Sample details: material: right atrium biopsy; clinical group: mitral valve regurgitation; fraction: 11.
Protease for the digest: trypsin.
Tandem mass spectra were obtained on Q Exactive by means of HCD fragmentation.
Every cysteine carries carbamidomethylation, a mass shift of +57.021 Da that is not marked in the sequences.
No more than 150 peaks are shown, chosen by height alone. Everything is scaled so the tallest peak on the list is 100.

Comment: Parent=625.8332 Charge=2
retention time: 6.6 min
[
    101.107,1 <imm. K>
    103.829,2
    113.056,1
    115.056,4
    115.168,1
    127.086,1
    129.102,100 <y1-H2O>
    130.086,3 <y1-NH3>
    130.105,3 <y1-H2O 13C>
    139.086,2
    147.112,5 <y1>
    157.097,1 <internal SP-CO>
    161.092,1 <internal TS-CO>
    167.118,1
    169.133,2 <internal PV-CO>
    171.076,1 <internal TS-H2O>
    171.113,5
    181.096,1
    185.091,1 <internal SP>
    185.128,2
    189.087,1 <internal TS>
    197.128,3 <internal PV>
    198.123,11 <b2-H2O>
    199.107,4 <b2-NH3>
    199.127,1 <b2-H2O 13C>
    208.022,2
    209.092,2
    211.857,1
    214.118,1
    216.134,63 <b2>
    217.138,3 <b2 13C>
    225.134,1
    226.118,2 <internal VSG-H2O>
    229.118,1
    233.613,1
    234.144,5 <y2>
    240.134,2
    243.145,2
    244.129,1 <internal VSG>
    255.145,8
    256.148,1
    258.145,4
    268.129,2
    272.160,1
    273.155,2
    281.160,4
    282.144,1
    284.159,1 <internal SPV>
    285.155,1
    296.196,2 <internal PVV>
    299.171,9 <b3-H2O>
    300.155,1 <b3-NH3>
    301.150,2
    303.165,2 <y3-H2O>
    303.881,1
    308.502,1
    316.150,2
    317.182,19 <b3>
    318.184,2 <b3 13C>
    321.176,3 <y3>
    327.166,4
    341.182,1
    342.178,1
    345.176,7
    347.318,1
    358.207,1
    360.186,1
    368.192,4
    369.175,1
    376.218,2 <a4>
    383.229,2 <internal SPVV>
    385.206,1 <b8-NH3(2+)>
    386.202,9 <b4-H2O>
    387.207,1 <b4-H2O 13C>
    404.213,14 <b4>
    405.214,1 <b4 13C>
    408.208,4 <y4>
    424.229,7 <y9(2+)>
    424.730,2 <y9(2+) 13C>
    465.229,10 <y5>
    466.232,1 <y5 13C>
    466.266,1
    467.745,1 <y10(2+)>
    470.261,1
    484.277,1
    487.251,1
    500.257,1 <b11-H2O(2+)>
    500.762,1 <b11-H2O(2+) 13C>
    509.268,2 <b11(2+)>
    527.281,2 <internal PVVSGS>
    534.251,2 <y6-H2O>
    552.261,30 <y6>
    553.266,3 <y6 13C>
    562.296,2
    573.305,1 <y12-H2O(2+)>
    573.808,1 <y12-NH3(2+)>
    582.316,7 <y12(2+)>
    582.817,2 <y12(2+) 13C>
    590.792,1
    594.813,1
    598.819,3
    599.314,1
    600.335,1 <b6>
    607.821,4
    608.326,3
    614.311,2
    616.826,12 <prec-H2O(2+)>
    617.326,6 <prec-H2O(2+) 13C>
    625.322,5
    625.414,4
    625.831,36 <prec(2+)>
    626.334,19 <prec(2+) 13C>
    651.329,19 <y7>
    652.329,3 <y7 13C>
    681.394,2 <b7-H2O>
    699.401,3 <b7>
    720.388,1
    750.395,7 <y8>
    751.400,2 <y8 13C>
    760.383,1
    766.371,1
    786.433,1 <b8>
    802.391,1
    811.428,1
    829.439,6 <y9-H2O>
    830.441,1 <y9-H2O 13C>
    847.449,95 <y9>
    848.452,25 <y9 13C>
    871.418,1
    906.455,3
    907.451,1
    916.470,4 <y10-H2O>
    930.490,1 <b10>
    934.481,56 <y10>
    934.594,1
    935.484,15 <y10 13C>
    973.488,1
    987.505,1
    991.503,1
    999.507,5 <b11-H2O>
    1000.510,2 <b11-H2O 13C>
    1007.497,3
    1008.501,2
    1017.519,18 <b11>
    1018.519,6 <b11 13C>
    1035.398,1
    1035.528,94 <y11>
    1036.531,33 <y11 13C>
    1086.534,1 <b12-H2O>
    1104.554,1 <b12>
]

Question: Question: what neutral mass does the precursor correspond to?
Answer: 1249.652 Da, found by subtracting 1.00728 from the m/z and multiplying the difference by 2.

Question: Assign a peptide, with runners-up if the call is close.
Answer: {"SKTSPVVSGSSSK": "firm, 99%"}

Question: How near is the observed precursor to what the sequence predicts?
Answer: m/z (calc) = 625.8330; error = +0.4 ppm.